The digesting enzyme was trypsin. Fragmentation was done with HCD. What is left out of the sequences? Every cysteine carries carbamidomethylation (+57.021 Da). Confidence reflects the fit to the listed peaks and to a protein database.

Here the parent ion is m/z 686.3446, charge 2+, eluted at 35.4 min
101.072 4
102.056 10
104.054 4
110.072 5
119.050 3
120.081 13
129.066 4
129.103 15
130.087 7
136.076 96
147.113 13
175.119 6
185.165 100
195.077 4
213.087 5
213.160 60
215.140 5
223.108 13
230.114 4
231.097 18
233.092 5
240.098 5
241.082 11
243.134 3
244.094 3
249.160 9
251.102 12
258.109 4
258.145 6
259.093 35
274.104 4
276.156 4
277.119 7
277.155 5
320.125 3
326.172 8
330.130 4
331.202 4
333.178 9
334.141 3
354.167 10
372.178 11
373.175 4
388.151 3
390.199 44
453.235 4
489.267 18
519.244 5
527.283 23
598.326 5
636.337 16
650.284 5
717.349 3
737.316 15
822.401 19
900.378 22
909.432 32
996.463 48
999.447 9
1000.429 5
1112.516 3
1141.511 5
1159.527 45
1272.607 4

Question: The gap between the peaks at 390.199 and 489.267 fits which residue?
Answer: The two peaks differ by 99.068; this matches valine (V), residue mass 99.068.

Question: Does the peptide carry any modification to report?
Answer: The answer is no.

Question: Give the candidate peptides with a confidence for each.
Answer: VLYSSGEFVGGEK
Confidence: 99%

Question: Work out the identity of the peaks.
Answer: imm(E) 102.056, imm(F) 120.081, y1-H2O 129.103, y1-NH3 130.087, imm(Y) 136.076, y1 147.113, a2 185.165, b2 213.160, YS-CO internal 223.108, YS-H2O internal 233.092, GGE internal 244.094, LY-CO internal 249.160, YS internal 251.102, y2-H2O 258.145, SGE internal 274.104, y2 276.156, EF internal 277.119, LY internal 277.155, y3 333.178, GEF internal 334.141, y4-NH3 373.175, y4 390.199, y5 489.267, y6 636.337, y8 822.401, y9 909.432, y10 996.463, y11-H2O 1141.511, y11 1159.527, y12 1272.607
Probable second peptide in the scan: EEIVYSMENEK, charge 2, m/z 685.81; its peaks: b2 259.093, b3 372.178, y4 519.244, y5 650.284, y6 737.316, y7 900.378, y8 999.447